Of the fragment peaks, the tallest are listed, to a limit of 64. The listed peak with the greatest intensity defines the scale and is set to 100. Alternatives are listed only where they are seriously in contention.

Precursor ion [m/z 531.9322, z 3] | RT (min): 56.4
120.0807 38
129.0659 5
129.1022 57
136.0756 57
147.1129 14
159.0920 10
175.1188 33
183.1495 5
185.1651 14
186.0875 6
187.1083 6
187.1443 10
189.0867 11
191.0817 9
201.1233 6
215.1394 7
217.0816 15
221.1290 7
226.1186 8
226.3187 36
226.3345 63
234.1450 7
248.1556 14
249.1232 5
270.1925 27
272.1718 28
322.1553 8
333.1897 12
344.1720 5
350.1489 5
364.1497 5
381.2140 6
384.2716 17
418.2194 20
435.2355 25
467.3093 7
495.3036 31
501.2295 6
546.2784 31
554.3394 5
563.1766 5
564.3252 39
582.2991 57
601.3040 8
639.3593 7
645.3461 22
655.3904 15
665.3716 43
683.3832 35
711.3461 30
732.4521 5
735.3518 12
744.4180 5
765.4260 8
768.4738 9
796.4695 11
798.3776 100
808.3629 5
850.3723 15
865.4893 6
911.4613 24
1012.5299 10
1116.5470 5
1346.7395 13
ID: YWKEQDVVQGWR - 99%
Mods: none | Formula: C74H104N20O20 | Precursor mass error: +0.7 ppm | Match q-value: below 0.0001 | Neutral mass: 1592.775 Da | Order taken from the database: Y1-W2, E4-Q5, G10-W11
Fragment annotation: 136.0756 is Y immonium, 175.1188 is y1+, 546.2784 is y4+, 645.3461 is y5+, 418.2194 is y3+, 850.3723 is b6+, 735.3518 is b5+, 159.0920 is W immonium, 322.1553 is a2+, 350.1489 is b2+, 1116.5470 is y9+, 344.1720 is y2-NH3+, 744.4180 is y6+
Probable second peptide in the scan: RIPQSTLSEFYPR, 3+, precursor 531.95. Ions: 270.1925 is b2+, 272.1718 is y2+, 435.2355 is y3+, 495.3036 is b4+, 582.2991 is y4+, 683.3832 is b6+, 711.3461 is y5+, 796.4695 is b7+, 798.3776 is y6+, 911.4613 is y7+

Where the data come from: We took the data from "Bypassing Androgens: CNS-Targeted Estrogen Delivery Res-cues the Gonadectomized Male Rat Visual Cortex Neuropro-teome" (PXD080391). Biological source: Rattus norvegicus. Sample details: strain: Brown Norway; material: visual cortex. The digesting enzyme was trypsin. Data acquired on Orbitrap Exploris 480.